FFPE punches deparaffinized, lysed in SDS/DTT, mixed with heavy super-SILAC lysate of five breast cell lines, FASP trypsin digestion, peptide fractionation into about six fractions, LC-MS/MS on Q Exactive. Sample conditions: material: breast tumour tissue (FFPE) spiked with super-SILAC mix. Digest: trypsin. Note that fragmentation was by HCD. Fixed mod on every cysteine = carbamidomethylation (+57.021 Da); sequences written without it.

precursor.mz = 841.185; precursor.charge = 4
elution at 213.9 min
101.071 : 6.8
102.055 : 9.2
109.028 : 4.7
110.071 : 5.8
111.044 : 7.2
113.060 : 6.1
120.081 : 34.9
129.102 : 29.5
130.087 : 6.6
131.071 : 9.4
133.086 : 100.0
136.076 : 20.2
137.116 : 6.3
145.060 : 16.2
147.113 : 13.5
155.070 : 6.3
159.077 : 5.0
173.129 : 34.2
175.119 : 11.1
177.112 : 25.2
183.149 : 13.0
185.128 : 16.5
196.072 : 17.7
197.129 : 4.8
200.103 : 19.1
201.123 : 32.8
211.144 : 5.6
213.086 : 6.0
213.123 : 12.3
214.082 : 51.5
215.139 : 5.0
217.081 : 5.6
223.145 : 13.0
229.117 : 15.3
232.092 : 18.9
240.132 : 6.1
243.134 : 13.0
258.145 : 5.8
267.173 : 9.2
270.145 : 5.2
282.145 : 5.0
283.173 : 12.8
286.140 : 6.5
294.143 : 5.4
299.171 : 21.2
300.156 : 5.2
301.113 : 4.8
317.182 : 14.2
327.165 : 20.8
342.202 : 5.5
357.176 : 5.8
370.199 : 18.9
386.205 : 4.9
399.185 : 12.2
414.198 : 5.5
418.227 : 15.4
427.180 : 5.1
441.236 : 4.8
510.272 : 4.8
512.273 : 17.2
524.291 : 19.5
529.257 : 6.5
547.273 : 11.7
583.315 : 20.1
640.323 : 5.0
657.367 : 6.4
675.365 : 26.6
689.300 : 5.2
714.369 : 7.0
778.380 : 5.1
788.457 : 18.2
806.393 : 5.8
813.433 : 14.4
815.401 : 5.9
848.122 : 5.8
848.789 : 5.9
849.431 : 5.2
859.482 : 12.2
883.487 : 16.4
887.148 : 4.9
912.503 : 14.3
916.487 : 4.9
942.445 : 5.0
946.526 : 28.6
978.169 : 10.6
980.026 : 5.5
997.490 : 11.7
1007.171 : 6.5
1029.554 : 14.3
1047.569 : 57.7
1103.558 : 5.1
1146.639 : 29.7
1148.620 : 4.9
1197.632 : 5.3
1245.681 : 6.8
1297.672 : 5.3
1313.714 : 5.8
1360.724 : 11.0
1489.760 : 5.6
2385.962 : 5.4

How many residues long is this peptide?
It has 33 residues.

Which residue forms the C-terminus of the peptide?
Lysine (K).

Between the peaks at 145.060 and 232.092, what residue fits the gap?
It works out to 87.032, which fits serine (S) (residue mass 87.032).

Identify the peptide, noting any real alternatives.
GSSLSGTDDGAQEVVKDILEDVVTSAIKEAAEK, probability 99%

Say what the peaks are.
101.071 -> imm(Q), 102.055 -> imm(E), 129.102 -> y1-H2O, 130.087 -> y1-NH3, 145.060 -> b2, 147.113 -> y1, 214.082 -> b3-H2O, 232.092 -> b3, 258.145 -> y2-H2O, 327.165 -> b4-H2O, 342.202 -> internal DIL, 357.176 -> internal QEV, 414.198 -> b5-H2O, 418.227 -> y4, 524.291 -> y10^2+, 529.257 -> y5-H2O, 547.273 -> y5, 657.367 -> y6-H2O, 675.365 -> y6, 788.457 -> y7, 848.122 -> y24^3+, 859.482 -> y8, 946.526 -> y9, 980.026 -> y18^2+, 1029.554 -> y19^2+, 1047.569 -> y10, 1146.639 -> y11, 1245.681 -> y12, 1360.724 -> y13, 1489.760 -> y14